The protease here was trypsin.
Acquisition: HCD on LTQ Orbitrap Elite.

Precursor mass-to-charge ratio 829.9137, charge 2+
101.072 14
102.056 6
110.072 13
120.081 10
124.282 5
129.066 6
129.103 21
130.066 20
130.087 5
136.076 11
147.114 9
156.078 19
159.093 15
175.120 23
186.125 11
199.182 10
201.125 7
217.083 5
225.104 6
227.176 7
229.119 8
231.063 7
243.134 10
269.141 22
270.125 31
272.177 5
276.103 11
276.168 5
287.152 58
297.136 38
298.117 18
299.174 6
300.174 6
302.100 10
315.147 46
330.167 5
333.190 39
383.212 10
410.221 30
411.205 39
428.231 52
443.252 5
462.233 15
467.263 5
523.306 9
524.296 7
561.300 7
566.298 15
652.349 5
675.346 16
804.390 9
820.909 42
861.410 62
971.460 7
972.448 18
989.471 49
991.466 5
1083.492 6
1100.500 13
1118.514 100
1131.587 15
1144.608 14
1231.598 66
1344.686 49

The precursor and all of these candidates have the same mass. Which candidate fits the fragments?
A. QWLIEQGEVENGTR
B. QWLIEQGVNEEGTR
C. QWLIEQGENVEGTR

Candidate C, QWLIEQGENVEGTR. A count of matched b and y ions gives 12 for A, 12 for B and 14 for C.

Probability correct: 99%
Labelled peaks: 175.120 (y(1)), 276.168 (y(2)), 333.190 (y(3)), 462.233 (y(4)), 561.300 (y(5)), 675.346 (y(6)), 804.390 (y(7)), 861.410 (y(8)), 989.471 (y(9)), 1118.514 (y(10)), 1231.598 (y(11)), 1344.686 (y(12)), 315.147 (b(2)), 428.231 (b(3)), 971.460 (y(9)-18), 972.448 (y(9)-17), 1100.500 (y(10)-18), 297.136 (b(2)-18), 298.117 (b(2)-17), 410.221 (b(3)-18), 411.205 (b(3)-17), 523.306 (b(4)-18), 652.349 (b(5)-18), 101.072 (a(1)), 287.152 (a(2)), 820.909 (precursor-18(2+)), 199.182 (int. LI-28), 201.125 (int. VE-28), 227.176 (int. LI), 229.119 (int. VE), 243.134 (int. IE), 272.177 (int. WL-28), 300.174 (int. WL), 102.056 (immonium E), 159.093 (immonium W)